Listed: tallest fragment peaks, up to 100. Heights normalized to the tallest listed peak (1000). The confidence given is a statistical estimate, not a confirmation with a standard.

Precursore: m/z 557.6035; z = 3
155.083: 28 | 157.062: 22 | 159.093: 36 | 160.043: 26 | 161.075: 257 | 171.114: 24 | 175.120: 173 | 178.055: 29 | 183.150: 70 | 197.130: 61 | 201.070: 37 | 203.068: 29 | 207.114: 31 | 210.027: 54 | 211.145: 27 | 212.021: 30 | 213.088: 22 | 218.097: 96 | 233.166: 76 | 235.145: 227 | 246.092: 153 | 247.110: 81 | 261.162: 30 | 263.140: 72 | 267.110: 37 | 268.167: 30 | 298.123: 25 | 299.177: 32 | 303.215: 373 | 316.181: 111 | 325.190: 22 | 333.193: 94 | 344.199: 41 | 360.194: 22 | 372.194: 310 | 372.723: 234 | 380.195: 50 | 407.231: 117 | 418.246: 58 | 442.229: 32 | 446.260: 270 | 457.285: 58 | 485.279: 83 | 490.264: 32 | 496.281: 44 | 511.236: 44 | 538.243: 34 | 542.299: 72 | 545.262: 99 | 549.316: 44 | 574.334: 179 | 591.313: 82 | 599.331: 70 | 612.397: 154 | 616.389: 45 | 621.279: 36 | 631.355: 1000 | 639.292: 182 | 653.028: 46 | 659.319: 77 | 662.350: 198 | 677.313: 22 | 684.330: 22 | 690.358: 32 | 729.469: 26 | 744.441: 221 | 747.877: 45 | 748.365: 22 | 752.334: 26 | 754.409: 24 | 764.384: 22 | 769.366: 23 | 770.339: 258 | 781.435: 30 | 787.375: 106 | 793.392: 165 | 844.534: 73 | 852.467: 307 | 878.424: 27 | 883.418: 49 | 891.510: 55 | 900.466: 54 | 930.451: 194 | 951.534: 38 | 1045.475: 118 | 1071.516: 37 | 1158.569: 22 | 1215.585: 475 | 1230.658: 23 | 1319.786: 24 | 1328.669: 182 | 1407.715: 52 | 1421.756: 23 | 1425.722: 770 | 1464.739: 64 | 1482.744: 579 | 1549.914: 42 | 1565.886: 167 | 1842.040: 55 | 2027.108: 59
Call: (+57.02)-MGPLGLDHMASSIER - 0.75 or M(+57.02)GPLGLDHMASSIER - 0.10
Too few site-determining ions to place the modification firmly.
Protein match: Heterogeneous nuclear ribonucleoprotein M (HNRNPM, P52272); Position in protein: 457-471; Observed mass: 1669.789 Da
What each peak is (best match):
- 161.075: a1
- 175.120: y1
- 218.097: a2
- 246.092: b2
- 268.167: internal GPL
- 325.190: internal GPLG
- 496.281: internal PLGLD
- 591.313: y5
- 662.350: y6
- 684.330: b13^2
- 793.392: y7
- 878.424: b8
- 930.451: y8
- 1045.475: y9
- 1158.569: y10
- 1215.585: y11
- 1328.669: y12
- 1407.715: y13-H2O
- 1425.722: y13
- 1464.739: y14-H2O
- 1482.744: y14

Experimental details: The biological material was derived from Homo sapiens. Enzyme used for proteolysis: trypsin. Which instrument? Orbitrap Exploris 480. The software merged each recognised isotope cluster into one peak at charge 1.